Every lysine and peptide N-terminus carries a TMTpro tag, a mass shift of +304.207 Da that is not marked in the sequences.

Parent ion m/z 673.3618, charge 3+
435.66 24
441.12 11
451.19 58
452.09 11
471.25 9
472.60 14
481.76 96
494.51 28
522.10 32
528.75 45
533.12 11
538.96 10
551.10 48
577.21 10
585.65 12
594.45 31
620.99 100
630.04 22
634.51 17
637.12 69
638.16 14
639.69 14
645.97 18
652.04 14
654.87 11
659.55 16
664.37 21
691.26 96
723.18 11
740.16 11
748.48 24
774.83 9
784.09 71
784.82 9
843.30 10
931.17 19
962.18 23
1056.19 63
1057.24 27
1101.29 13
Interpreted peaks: 451.19 y1, 452.09 y1 iso1, 471.25 b6(2+), 481.76 y6(2+), 522.10 y2, 528.75 b7(2+), 538.96 b2 or y7(2+), 577.21 b8(2+), 634.51 b9(2+), 637.12 y3, 638.16 y3 iso1, 652.04 b3, 691.26 b10(2+), 723.18 b4, 740.16 y11(2+), 748.48 b11(2+), 784.09 b12(2+), 962.18 y6, 1056.19 b7, 1057.24 b7 iso1
Shortlist:
1. YALAM(ox)ADPDIDAK	firm, 99%
Mods: oxidation on M5
Monoisotopic mass: 2017.0687 Da
Precursor mass error: -2.6 ppm
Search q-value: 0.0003
Neutral mass: 2017.064 Da
Order not shown by the fragments: Y1-A2, M5-A6

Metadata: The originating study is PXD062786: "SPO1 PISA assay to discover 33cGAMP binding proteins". Species sampled: Bacillus phage SPO1. The study asks which proteins in Bacillus phage SPO1-infected cell lysate bind the bacterial immune signal 3′3′-cGAMP, as part of discovering the anti-CBASS protein Acb4. Lysates were incubated with buffer, 3′3′-cGAMP or 3′3′-cGG, heated across a temperature gradient, and the soluble proteins were compared by TMT-multiplexed proteome integral solubility alteration (PISA) proteomics. Experimental condition: material: phage-infected cell lysate; extract: soluble protein after heat treatment (PISA); multiplexed conditions: buffer control, 3′3′-cGAMP 200 µM, 3′3′-cGG 200 µM; heat gradient 48–58 °C. The enzyme used for digestion was trypsin. The mass spectrometer used was Orbitrap Eclipse, with CID as the fragmentation method. Fragment masses are of low resolution, good to about 0.5 m/z.